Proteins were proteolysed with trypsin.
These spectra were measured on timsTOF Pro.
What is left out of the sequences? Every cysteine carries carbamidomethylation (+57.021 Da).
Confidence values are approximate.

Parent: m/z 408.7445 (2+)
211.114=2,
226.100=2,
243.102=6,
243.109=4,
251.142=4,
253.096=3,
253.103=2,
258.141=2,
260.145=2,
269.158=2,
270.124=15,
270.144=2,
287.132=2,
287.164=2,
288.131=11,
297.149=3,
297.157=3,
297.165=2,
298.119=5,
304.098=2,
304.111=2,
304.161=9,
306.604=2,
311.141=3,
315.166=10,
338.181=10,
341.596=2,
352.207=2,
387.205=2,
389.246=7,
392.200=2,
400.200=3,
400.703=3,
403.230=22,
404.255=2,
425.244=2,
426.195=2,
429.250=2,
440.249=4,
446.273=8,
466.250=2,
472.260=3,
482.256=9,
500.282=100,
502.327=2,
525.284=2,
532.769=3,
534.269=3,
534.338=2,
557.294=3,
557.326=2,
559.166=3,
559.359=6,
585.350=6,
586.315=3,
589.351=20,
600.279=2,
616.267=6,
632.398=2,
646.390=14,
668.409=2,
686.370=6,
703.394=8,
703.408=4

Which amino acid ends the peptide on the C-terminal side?
K (lysine).

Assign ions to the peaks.
589.351 y5 | 315.166 b3 | 703.394 y6 | 389.246 y3 | 686.370 y6-NH3 | 297.157 b3-H2O | 352.207 y6++ | 502.327 y4 | 258.141 y2-H2O

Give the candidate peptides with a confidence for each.
1) INSLLEK - high